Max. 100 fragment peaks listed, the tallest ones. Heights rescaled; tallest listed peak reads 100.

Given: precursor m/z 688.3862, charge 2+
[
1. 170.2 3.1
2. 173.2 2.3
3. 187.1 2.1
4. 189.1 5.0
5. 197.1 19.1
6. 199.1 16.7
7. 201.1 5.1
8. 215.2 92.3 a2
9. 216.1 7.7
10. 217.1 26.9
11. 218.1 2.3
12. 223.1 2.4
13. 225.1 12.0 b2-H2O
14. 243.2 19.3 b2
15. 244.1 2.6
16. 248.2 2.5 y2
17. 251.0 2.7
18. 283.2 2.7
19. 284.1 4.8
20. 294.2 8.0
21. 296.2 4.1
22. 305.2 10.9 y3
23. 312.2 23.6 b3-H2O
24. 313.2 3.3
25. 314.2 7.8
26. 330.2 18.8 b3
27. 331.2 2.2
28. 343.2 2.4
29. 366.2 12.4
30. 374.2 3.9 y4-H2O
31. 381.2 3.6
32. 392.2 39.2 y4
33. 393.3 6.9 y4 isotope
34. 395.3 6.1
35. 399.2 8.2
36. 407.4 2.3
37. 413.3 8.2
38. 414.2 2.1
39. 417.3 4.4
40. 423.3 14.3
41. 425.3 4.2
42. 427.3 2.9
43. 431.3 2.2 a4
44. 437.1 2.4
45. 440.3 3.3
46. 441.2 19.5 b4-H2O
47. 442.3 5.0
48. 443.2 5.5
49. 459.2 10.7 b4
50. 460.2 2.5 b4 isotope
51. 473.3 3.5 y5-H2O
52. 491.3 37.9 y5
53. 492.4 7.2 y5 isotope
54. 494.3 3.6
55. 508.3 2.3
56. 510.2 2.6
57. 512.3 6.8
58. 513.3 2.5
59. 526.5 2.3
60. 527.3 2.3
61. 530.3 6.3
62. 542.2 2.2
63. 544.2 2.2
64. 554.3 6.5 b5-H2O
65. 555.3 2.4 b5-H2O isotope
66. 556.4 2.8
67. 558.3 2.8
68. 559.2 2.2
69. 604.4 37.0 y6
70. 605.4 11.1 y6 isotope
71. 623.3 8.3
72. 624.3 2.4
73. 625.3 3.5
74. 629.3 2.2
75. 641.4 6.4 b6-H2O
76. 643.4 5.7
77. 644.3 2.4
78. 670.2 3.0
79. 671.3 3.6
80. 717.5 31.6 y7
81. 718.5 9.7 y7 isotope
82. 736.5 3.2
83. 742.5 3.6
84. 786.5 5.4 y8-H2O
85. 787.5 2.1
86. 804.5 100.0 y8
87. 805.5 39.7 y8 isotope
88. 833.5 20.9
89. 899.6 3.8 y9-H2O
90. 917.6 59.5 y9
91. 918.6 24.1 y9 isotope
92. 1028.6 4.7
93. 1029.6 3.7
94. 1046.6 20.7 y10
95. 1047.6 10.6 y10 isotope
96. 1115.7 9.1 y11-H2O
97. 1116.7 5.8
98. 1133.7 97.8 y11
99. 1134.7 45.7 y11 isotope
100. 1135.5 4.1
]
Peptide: EISELSLIVSGTK
Certainty: 0.99
Formula: C60H106N14O22 | Error: -2.0 ppm | Backbone bonds with an ion: 10 of 12 | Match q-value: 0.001 | Observed mass: 1374.758 Da

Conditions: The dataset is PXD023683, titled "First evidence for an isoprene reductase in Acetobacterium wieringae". Sample conditions: organism: enrichment culture (Acetobacterium wieringae and Comamonas sp.); material: cells; medium: H2/bicarbonate minimal medium; treatment: no isoprene; time: 10 days. The peptides come from proteins digested with trypsin. Recorded with HCD fragmentation (instrument: Orbitrap Fusion Lumos). Fragment m/z values are accurate only to about 0.5.